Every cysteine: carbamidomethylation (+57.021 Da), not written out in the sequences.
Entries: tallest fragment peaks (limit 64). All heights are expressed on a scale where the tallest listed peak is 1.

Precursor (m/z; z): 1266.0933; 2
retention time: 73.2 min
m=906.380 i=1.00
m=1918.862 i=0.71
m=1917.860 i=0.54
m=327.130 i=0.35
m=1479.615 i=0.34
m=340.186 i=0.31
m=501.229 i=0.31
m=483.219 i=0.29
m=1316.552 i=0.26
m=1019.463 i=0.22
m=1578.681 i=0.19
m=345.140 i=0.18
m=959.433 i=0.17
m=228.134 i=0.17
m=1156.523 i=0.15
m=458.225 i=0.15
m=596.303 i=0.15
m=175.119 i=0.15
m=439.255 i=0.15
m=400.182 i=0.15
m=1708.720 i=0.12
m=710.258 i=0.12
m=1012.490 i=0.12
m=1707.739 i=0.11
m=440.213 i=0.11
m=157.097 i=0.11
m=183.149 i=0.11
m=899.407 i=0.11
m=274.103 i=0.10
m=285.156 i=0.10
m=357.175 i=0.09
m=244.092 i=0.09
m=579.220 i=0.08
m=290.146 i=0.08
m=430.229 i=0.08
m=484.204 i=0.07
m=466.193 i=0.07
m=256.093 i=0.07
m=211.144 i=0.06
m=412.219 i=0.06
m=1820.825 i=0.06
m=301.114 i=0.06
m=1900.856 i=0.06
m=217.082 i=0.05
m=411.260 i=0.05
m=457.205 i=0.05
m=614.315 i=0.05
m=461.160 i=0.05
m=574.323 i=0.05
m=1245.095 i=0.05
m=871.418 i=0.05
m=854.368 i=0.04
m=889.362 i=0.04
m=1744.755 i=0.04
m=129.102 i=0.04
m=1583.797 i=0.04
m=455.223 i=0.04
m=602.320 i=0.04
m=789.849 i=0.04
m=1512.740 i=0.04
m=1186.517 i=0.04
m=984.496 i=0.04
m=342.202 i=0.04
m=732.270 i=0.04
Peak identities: 175.12 y1+ +R, 290.15 y2+ +D, 579.22 y4+ +CE, 710.26 y5+ +M, 906.38 y7+ +PV, 1019.46 y8+ +L, 1156.52 y9+ +H, 1316.55 y10+ +C, 1479.62 y11+ +Y, 1578.68 y12+ +V, 789.85 y12++, 1707.74 y13+ +E, 854.37 y13++, 1820.83 y14+ +I, 1917.86 y15+ +P, 959.43 y15++, 157.10 b1+ +[+43.0058]-L, 228.13 b2+ +A, 285.16 b3+ +G, 400.18 b4+ +D, 501.23 b5+ +T, 614.32 b6+ +L, 889.36 y7-NH3+, 483.22 b5-H2O+, 596.30 b6-H2O+, 129.10 a1+, 183.15 internal-LP-CO, 211.14 internal-LP, 217.08 internal-DT, 244.09 internal-AGD, 256.09 internal-GDT-H2O, 274.10 internal-GDT, 340.19 internal-PIE, 342.20 internal-IEV, 345.14 internal-AGDT, 439.26 internal-PIEV, 461.16 internal-YCH, 602.32 internal-PIEVY, 732.27 internal-PVMCED, 1918.86 y15+ M+1
Candidates, best first:
#1 [+43.0058]-LAGDTLPIEVYCHLPVMCEDR: firm
PTMs: carbamylation on the N-terminus; Chemical formula: C108H171N29O35S3; Monoisotopic mass: 2530.1655 Da; Mass error: +2.6 ppm; Taxon: Homo sapiens; Neutral mass: 2530.172 Da

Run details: The biological material was derived from Homo sapiens. Sample conditions: clinical group: histologically normal; time: adult; material: CD4+ T cells; extract: basic reversed-phase peptide fractionation; method: basic reversed-phase fractionation, LTQ Orbitrap Elite; fraction: 19. Fragmentation by HCD.